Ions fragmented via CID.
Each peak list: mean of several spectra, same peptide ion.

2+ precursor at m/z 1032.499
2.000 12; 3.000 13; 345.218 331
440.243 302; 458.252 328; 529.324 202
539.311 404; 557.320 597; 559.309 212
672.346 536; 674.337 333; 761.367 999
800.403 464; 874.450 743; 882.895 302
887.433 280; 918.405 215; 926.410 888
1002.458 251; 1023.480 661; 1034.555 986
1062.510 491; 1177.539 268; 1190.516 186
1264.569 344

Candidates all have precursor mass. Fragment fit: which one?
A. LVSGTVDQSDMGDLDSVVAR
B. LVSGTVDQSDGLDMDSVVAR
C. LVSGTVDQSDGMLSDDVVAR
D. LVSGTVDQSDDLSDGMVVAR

Select C (LVSGTVDQSDGMLSDDVVAR).

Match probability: 0.99
What each peak is:
- y3, 345.218
- b5-H2O, 440.243
- b5, 458.252
- a6, 529.324
- b6-H2O, 539.311
- b6, 557.320
- y5, 559.309
- b7, 672.346
- y6, 674.337
- y7, 761.367
- b8, 800.403
- y8, 874.450
- y17++, 882.895
- b9, 887.433
- y18++, 926.410
- b10, 1002.458
- precursor-H2O++, 1023.480
- y10, 1062.510
- y11, 1177.539
- b12, 1190.516
- y12, 1264.569